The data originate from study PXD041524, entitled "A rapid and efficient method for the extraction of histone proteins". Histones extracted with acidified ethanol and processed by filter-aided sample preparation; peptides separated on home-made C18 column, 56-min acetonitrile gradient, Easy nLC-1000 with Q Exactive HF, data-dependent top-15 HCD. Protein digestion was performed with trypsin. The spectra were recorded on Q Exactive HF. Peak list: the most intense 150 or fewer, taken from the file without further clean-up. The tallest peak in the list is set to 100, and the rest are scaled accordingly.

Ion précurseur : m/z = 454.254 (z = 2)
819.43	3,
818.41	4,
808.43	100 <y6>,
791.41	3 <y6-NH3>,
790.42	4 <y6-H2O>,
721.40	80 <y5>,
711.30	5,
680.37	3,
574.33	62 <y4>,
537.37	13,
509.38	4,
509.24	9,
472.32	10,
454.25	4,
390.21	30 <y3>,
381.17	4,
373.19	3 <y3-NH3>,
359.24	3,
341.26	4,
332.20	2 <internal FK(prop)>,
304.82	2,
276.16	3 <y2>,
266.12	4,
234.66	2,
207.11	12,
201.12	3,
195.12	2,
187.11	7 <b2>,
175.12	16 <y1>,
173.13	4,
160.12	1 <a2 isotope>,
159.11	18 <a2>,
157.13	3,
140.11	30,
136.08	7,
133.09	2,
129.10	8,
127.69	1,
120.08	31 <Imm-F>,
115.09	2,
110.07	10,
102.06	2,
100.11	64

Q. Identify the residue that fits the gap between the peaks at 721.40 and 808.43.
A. The spacing comes out at 87.03. That corresponds to serine (S), residue mass 87.03.

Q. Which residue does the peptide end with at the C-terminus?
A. R, that is, arginine.

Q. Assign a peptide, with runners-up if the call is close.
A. VSFK(prop)NTR
Confidence: fairly confident

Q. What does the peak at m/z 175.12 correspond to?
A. The identity of the m/z 175.12 peak is y1: the last residue (R), charge 1+.

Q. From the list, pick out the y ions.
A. y1, y2, y3, y4, y5 and y6.